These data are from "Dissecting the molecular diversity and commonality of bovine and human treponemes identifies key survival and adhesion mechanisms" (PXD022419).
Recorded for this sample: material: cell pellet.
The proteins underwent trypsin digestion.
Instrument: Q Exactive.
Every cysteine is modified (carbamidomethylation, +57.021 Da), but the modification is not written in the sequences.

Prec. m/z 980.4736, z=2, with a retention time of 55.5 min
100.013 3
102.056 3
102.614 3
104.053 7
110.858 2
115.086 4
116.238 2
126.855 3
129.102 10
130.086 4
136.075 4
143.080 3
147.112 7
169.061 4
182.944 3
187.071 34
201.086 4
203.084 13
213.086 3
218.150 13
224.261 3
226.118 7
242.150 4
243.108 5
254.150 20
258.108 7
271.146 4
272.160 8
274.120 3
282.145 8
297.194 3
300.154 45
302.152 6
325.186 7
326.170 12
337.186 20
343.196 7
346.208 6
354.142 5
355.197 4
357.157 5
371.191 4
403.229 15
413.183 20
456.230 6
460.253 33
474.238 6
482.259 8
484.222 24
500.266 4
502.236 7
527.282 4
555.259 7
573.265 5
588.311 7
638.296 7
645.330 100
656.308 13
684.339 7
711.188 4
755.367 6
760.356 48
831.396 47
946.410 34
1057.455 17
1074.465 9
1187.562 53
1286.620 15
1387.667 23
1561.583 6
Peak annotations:
a1: 102.056
imm M: 104.053
int AA-CO: 115.086
y1-H2O: 129.102
y1-NH3: 130.086
int AA: 143.080
y1: 147.112
b2-H2O: 169.061
b2: 187.071
int MA: 203.084
y2: 218.150
int LQ: 242.150
int GQG: 243.108
a3: 272.160
int MAA: 274.120
b3-H2O: 282.145
b3: 300.154
int GLM: 302.152
int AATV: 343.196
y4: 346.208
y5: 403.229
b4-H2O: 413.183
y6: 460.253
a5: 474.238
b5-H2O: 484.222
b5: 502.236
b6-H2O: 555.259
b6: 573.265
y7: 588.311
y8: 645.330
b7-H2O: 656.308
b8-H2O: 755.367
y9: 760.356
y10: 831.396
y11: 946.410
y12-NH3: 1057.455
y12: 1074.465
y13: 1187.562
y14: 1286.620
y15: 1387.667
Proposed peptide: EGLMAATVLQDAN(+0.98)GQGGGAAK (0.99)
Error: -2.1 ppm; Bonds covered: 17 of 20; Protein: Periplasmic binding protein domain-containing protein (HMPREF9195_00919, A0AA87NRE5); Observed mass: 1958.933 Da; Order not shown by the fragments: E1-G2, M4-A5, G18-A19